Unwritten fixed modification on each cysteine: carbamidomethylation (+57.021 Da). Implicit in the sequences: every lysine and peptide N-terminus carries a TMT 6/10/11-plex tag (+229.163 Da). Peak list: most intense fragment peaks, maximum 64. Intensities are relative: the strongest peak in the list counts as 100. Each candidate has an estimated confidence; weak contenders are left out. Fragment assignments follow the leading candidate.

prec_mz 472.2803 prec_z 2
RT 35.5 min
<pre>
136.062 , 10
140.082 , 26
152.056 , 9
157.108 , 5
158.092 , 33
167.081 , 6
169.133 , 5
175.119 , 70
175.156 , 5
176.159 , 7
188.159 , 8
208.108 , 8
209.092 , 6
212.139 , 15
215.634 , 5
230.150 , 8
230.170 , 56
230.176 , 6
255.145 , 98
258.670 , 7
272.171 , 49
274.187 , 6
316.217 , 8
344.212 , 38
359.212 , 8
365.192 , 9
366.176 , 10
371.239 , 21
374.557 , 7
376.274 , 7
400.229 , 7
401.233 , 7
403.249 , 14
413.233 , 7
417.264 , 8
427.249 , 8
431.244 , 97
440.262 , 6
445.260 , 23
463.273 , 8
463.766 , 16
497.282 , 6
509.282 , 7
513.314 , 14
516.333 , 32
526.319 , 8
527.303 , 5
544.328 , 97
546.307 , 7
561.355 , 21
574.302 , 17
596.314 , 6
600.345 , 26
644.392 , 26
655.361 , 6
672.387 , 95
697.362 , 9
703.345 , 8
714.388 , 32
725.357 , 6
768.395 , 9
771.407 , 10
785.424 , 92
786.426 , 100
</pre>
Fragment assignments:
255.15,y2-NH3
544.33,b3
431.24,b2
672.39,b5
175.12,y1
230.17,tag ion
272.17,y2
344.21,b1
158.09,y1-NH3
516.33,a3
644.39,a5
600.35,y6
463.77,prec-NH3++
513.31,y5
403.25,a2
316.22,a1
526.32,b3-H2O
463.27,prec-H2O++
413.23,b2-H2O
400.23,y4
655.36,b5-NH3
527.30,b3-NH3
157.11,y1-H2O
Leading candidate: NSLAGPR
Est. probability: 0.70
Could also be: NSALGPR [0.05]
The order of two neighbouring residues is in doubt.
Observed mass: 942.546 Da

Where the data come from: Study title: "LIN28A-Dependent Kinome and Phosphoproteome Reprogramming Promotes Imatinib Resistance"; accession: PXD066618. Species sampled: Homo sapiens. The study compares the proteome and phosphoproteome of the K562 chronic myeloid leukemia cell line with an imatinib-resistant derivative (ImR), cultured with or without imatinib, to find mediators of tyrosine kinase inhibitor resistance. Further TMT plexes compare ImR cells with LIN28A shRNA knockdown against scrambled control, and K562 cells overexpressing LIN28A against empty vector. Each run is a high-pH fraction of one multiplexed TMT-11plex pool, so conditions are mixed within each run. Recorded for this sample: material: cells; medium: IMDM with GlutaMAX and 10% fetal bovine serum; extract: pSer/pThr phosphopeptides (Ti4+-IMAC). The proteins were cleaved with trypsin. The instrument in this experiment was Q Exactive Plus; ions were fragmented by HCD.